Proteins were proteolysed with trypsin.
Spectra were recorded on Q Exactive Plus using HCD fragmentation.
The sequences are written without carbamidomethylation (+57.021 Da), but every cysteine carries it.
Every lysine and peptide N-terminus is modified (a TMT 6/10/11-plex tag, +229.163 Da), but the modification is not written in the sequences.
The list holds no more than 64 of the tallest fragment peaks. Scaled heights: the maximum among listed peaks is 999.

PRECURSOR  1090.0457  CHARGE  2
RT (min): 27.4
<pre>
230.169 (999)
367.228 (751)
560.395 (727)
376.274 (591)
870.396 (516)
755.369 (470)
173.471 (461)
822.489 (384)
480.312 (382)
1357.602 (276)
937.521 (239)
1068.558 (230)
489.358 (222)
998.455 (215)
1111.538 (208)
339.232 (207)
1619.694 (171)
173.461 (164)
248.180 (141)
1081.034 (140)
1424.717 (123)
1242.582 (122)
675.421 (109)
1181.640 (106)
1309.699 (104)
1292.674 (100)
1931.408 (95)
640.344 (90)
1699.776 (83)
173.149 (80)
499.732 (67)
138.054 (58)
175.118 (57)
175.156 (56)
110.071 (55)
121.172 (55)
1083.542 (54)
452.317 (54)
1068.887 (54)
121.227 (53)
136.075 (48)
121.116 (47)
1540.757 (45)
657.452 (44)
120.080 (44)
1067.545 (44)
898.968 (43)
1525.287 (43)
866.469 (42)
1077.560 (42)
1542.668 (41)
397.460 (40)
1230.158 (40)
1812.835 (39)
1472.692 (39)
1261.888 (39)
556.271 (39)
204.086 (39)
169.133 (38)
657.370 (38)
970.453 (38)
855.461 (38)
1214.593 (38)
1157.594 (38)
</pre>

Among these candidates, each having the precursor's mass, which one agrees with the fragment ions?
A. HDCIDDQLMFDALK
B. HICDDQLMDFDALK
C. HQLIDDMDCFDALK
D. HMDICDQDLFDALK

Choice B, HICDDQLMDFDALK. Number of matched b and y ions: 13 for A, 22 for B, 9 for C and 9 for D.

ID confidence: 99%
Assignments: 230.169 -> whole tag, 367.228 -> b1, 560.395 -> y3, 376.274 -> y1, 870.396 -> b5, 755.369 -> b4, 822.489 -> y5, 480.312 -> b2, 1357.602 -> b9, 937.521 -> y6, 1068.558 -> y7, 489.358 -> y2, 998.455 -> b6, 1111.538 -> b7, 339.232 -> a1, 1619.694 -> b11, 1081.034 -> precursor-H2O^2+, 1424.717 -> y10, 1242.582 -> b8, 675.421 -> y4, 1181.640 -> y8, 1309.699 -> y9, 1292.674 -> y9-NH3, 640.344 -> b3, 1699.776 -> y12, 110.071 -> Imm-H, 1083.542 -> a7, 452.317 -> a2, 120.080 -> Imm-F, 556.271 -> b7^2+, 970.453 -> a6